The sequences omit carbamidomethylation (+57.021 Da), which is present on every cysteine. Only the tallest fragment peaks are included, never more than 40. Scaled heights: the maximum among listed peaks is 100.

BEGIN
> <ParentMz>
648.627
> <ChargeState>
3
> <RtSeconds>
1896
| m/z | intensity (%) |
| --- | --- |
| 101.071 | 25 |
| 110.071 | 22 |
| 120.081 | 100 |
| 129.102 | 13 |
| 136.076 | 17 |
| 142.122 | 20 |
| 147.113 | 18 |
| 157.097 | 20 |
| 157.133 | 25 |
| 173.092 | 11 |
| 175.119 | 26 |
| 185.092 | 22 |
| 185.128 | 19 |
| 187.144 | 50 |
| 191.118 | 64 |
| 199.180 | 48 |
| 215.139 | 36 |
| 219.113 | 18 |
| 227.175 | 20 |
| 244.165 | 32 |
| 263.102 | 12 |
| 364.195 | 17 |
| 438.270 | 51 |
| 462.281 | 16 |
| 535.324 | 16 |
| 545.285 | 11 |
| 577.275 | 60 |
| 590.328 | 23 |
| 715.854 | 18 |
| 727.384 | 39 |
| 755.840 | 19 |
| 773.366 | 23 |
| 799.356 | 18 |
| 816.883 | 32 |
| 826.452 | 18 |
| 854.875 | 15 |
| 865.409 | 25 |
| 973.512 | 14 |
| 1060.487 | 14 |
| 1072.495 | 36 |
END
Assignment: AFQSPDTHSNCFTYLR (90%)
Elemental formula: C85H122N24O27S
Bond coverage: 5 of 15
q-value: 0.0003
Order not fixed by the main ion series: A1-F2, P5-H8, S9-L15
Peak identities: 175.12 = y1; 1060.49 = y8; 755.84 = y12(2+); 799.36 = y13(2+); 219.11 = b2; 854.88 = y14-17(2+); 191.12 = a2; 101.07 = Imm-Q; 110.07 = Imm-H; 120.08 = Imm-F; 136.08 = Imm-Y

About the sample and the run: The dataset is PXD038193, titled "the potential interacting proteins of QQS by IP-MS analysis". The sample comes from Arabidopsis thaliana. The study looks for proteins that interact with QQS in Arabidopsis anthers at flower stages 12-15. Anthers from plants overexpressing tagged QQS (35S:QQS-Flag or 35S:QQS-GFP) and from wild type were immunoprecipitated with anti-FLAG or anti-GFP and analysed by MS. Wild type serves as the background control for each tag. Recorded for this sample: material: anthers; time: flower stage 12-15; genotype: QQS overexpression (35S:QQS-Flag); extract: anti-FLAG immunoprecipitation. Protease: trypsin. Which instrument and fragmentation? LTQ and HCD.